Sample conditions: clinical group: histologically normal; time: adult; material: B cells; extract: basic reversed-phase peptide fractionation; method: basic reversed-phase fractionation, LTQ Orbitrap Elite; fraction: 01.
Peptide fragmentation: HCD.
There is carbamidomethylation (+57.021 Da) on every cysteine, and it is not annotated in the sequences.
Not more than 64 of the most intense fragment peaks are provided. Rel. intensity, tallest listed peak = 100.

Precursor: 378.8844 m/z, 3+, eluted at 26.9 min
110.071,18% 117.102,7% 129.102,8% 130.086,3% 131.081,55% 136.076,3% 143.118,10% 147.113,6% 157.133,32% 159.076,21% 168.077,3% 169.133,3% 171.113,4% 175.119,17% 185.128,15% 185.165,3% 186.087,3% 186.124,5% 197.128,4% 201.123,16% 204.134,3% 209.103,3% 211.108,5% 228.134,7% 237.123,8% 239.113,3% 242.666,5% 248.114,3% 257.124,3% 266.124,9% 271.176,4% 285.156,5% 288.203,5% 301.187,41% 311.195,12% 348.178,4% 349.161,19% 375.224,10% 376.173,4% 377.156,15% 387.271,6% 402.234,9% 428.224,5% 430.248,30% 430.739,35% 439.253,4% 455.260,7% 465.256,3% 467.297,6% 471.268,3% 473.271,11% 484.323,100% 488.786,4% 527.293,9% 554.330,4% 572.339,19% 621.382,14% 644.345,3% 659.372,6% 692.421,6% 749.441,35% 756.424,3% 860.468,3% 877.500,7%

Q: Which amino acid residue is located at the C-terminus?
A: Arginine (R).

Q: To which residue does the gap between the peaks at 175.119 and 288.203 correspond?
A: For a gap of 113.084, the match is leucine or isoleucine (L/I), with residue mass 113.084.

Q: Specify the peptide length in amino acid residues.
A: The peptide is 11 residues long.

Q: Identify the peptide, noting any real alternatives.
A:
  SAVQGAHPVLR 99%

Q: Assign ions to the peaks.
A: H immonium (110.071), a2 (131.081), internal-AV-28 (143.118), b2 (159.076), internal-PV-28 (169.133), internal-AV (171.113), y1 (175.119), internal-QG (186.087), internal-PV (197.128), internal-AH (209.103), internal-VQ (228.134), y4(2+) (242.666), internal-QGA (257.124), internal-GAH (266.124), y2-17 (271.176), internal-VQG (285.156), y2 (288.203), y5(2+) (311.195), y7(2+) (375.224), y3 (387.271), y8-17(2+) (430.739), y8(2+) (439.253), y4-17 (467.297), y4 (484.323), y9(2+) (488.786), y5 (621.382), y6 (692.421), y7 (749.441), y8-17 (860.468), y8 (877.500)

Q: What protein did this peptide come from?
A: Nucleolar protein 6 (NOL6, Q9H6R4), residues 684 to 694.